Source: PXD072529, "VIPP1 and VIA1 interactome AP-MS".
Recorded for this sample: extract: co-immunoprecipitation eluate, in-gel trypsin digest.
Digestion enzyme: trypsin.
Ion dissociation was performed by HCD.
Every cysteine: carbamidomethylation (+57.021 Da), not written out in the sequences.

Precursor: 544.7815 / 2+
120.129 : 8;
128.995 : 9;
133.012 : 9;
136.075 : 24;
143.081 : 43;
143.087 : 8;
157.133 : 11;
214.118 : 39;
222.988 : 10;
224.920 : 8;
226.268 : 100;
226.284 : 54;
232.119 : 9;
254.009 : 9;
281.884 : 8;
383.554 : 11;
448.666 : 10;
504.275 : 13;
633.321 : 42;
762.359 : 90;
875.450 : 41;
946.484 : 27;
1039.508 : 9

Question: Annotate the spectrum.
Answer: y4 = 504.275; y5 = 633.321; y6 = 762.359; y7 = 875.450; y8 = 946.484; b2 = 143.081; b3 = 214.118

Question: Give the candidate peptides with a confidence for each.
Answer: AAALEEELSR (0.99)